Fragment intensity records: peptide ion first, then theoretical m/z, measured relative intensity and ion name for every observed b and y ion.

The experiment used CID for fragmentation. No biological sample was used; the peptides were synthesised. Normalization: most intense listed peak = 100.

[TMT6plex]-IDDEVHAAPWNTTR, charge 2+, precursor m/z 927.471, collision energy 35
343.254: I = 7 <b1>
377.214: I = 1 <y3>
458.281: I = 45 <b2>
458.735: I = 7 <y8++>
491.257: I = 2 <y4>
505.261: I = 2 <b7++>
527.265: I = 2 <y9++>
540.780: I = 3 <b8++>
573.308: I = 100 <b3>
589.306: I = 2 <b9++>
641.320: I = 2 <y11++>
677.337: I = 4 <y5>
682.346: I = 2 <b10++>
698.834: I = 8 <y12++>
702.351: I = 57 <b4>
739.367: I = 4 <b11++>
756.347: I = 6 <y13++>
774.389: I = 92 <y6>
789.891: I = 1 <b12++>
801.419: I = 51 <b5>
840.415: I = 2 <b13++>
845.426: I = 53 <y7>
916.464: I = 26 <y8>
938.478: I = 32 <b6>
1009.515: I = 53 <b7>
1053.522: I = 59 <y9>
1080.552: I = 63 <b8>
1152.591: I = 27 <y10>
1281.633: I = 75 <y11>
1363.684: I = 3 <b10>
1396.660: I = 38 <y12>
1477.727: I = 2 <b11>
1511.687: I = 17 <y13>
1679.823: I = 4 <b13>

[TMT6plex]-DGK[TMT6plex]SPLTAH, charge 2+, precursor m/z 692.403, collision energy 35
227.114: I = 3 <y2>
269.653: I = 2 <y5++>
328.162: I = 11 <y3>
345.197: I = 26 <b1>
402.219: I = 2 <b2>
441.246: I = 2 <y4>
472.284: I = 5 <b5++>
491.798: I = 3 <y7++>
520.309: I = 24 <y8++>
528.826: I = 28 <b6++>
538.298: I = 16 <y5>
579.350: I = 64 <b7++>
614.869: I = 100 <b8++>
625.330: I = 16 <y6>
759.477: I = 18 <b3>
846.509: I = 16 <b4>
982.588: I = 2 <y7>
1039.610: I = 27 <y8>
1056.645: I = 9 <b6>
1157.693: I = 6 <b7>
1228.730: I = 45 <b8>

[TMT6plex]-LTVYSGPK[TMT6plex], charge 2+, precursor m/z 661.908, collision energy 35
343.254: I = 43 <b1>
376.276: I = 14 <y1>
444.302: I = 49 <b2>
473.328: I = 40 <y2>
530.350: I = 52 <y3>
543.370: I = 64 <b3>
617.382: I = 73 <y4>
706.434: I = 53 <b4>
780.445: I = 100 <y5>
793.466: I = 37 <b5>
850.487: I = 25 <b6>
879.514: I = 38 <y6>
947.540: I = 2 <b7>
980.561: I = 84 <y7>

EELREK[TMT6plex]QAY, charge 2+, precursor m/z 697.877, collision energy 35
253.118: I = 2 <y2>
259.092: I = 1 <b2>
434.242: I = 1 <y5++>
507.793: I = 5 <b6++>
512.293: I = 3 <y6++>
528.278: I = 4 <b4>
568.835: I = 100 <y7++>
571.822: I = 8 <b7++>
607.341: I = 31 <b8++>
657.320: I = 11 <b5>
738.435: I = 12 <y4>
867.477: I = 9 <y5>

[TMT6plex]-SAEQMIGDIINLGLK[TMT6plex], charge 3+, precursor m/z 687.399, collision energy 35
245.184: I = 7 <y2++>
376.276: I = 89 <y1>
387.258: I = 2 <y5++>
489.360: I = 33 <y2>
517.282: I = 4 <b3>
546.381: I = 100 <y3>
557.855: I = 4 <y8++>
586.366: I = 16 <y9++>
642.908: I = 27 <y10++>
645.341: I = 20 <b4>
659.465: I = 47 <y4>
708.428: I = 4 <y11++>
773.508: I = 27 <y5>
776.381: I = 9 <b5>
836.979: I = 2 <y13++>
886.592: I = 11 <y6>
889.465: I = 9 <b6>
1061.513: I = 7 <b8>
1174.598: I = 4 <b9>
1287.682: I = 2 <b10>

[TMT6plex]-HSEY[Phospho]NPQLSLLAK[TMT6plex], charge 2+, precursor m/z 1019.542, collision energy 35
367.229: I = 24 <b1>
376.276: I = 45 <y1>
447.313: I = 41 <y2>
454.261: I = 13 <b2>
519.218: I = 2 <b6++>
560.397: I = 34 <y3>
583.304: I = 22 <b3>
639.789: I = 2 <b8++>
673.481: I = 21 <y4>
683.306: I = 3 <b9++>
728.394: I = 3 <y10++>
739.848: I = 2 <b10++>
760.513: I = 50 <y5>
792.915: I = 3 <y11++>
826.333: I = 13 <b4>
831.908: I = 3 <b12++>
836.431: I = 1 <y12++>
873.597: I = 25 <y6>
940.376: I = 100 <b5>
1001.656: I = 73 <y7>
1037.429: I = 4 <b6>
1098.708: I = 68 <y8>
1165.488: I = 16 <b7>
1212.751: I = 19 <y9>
1278.572: I = 26 <b8>
1365.604: I = 2 <b9>
1455.781: I = 14 <y10>
1478.688: I = 5 <b10>
1584.824: I = 5 <y11>
1591.772: I = 18 <b11>
1662.809: I = 18 <b12>
1671.856: I = 19 <y12>

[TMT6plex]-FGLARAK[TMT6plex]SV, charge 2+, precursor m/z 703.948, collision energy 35
377.239: I = 23 <b1>
387.745: I = 2 <b5++>
395.261: I = 2 <y5++>
430.779: I = 4 <y6++>
434.260: I = 17 <b2>
487.321: I = 5 <y7++>
515.832: I = 13 <y8++>
547.344: I = 23 <b3>
562.376: I = 16 <y3>
601.892: I = 48 <b7++>
618.381: I = 25 <b4>
633.413: I = 48 <y4>
645.408: I = 100 <b8++>
774.482: I = 23 <b5>
789.514: I = 9 <y5>
845.519: I = 8 <b6>
860.552: I = 18 <y6>
973.636: I = 7 <y7>
1030.657: I = 43 <y8>
1202.777: I = 1 <b7>